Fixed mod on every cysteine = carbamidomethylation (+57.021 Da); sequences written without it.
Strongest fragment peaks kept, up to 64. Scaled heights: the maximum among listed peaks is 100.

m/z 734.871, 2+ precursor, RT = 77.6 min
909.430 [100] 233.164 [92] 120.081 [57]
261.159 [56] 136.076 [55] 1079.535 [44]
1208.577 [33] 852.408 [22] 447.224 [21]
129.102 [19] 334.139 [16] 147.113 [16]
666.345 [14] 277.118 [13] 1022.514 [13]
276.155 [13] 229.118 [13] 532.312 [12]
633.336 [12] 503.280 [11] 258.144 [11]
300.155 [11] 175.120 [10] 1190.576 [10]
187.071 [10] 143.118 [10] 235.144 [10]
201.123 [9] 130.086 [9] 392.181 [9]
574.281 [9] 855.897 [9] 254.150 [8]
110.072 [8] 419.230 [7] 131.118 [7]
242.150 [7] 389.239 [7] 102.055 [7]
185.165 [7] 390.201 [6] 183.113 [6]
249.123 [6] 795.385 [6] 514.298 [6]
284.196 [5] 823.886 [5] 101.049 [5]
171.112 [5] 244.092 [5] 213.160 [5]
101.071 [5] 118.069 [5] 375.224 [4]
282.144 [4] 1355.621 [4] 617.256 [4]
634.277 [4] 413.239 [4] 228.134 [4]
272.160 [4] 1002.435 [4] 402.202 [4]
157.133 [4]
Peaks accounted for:
| m/z | ion |
|---|---|
| 909.430 | y8 |
| 233.164 | a2 |
| 120.081 | imm. F |
| 261.159 | b2 |
| 136.076 | imm. Y |
| 1079.535 | y10 |
| 1208.577 | y11 |
| 852.408 | y7 |
| 447.224 | b4 |
| 129.102 | y1-H2O |
| 334.139 | internal-FEG |
| 147.113 | y1 |
| 666.345 | y5 |
| 277.118 | internal-FE |
| 1022.514 | y9 |
| 276.155 | y2 |
| 503.280 | y4 |
| 258.144 | y2-H2O |
| 300.155 | internal-EGI |
| 1190.576 | y11-H2O |
| 187.071 | internal-EG |
| 143.118 | internal-GI-CO |
| 130.086 | y1-NH3 |
| 419.230 | a4 |
| 389.239 | y3 |
| 102.055 | imm. E |
| 390.201 | b3 |
| 249.123 | internal-FE-CO |
| 795.385 | y6 |
| 171.112 | internal-GI |
| 244.092 | internal-GGE |
| 282.144 | internal-EGI-H2O |
| 228.134 | internal-NI |
Putative peptide: LFEGIGGEYNIEK, 99%
PTMs: none
Formula: C67H101N15O22
Monoisotopic mass: 1467.7246 Da
Bonds covered: 11 of 12
Order not fixed by the main ion series: L1-F2

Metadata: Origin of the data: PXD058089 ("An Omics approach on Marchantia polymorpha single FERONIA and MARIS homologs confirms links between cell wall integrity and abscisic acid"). The sample under study is from Marchantia polymorpha. Recorded for this sample: run type: fraction series; material: thallus with rhizoids; pooled conditions: Tak-1, Tak-2, Mpfer-1, Mpmri-1; extract: strong cation exchange fractionation; fraction: SCX fraction 8. Enzyme used for proteolysis: trypsin. Mass spectrometer Q Exactive Plus, fragmentation HCD.